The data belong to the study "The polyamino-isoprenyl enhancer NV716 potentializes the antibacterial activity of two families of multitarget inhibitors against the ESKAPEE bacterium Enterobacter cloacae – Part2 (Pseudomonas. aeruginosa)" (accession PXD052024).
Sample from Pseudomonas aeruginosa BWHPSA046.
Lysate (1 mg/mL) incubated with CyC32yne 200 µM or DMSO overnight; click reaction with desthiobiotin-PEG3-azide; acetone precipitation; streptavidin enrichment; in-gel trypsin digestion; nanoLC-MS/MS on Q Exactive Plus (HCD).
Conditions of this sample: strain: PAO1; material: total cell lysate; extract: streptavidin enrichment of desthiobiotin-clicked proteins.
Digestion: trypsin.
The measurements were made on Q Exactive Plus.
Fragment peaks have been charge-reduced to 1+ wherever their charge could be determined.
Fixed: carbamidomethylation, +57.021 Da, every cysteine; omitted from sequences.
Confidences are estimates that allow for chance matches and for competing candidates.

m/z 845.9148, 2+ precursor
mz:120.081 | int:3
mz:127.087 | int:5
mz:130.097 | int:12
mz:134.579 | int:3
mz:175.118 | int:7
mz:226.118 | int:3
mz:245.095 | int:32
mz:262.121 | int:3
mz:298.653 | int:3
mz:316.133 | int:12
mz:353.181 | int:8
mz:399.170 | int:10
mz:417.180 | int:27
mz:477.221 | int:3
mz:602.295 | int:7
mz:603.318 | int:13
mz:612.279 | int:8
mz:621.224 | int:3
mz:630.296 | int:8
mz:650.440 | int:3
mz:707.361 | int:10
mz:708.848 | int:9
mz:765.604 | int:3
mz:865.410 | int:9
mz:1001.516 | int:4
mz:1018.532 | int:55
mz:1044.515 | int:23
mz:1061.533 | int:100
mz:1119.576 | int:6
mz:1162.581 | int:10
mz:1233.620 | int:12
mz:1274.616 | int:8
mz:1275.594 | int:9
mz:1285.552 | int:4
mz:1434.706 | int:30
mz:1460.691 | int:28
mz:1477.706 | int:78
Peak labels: y1 at 175.118 | y5 at 603.318 | y7 at 865.410 | y9 at 1061.533 | y10 at 1162.581 | y11 at 1233.620 | y13 at 1477.706 | b7 at 630.296 | y9-NH3 at 1044.515 | y13-NH3 at 1460.691 | b7-H2O at 612.279 | a7 at 602.295 | int. PM[Oxidation] at 245.095 | int. PM[Oxidation]A at 316.133 | int. PM[Oxidation]AT at 417.180 | F immonium at 120.081
Top candidate: GGVPM[Oxidation]ATPVFDGAK[Carbamyl]ER
Certainty: 40%
Other candidates: none in contention
Neutral mass: 1689.815 Da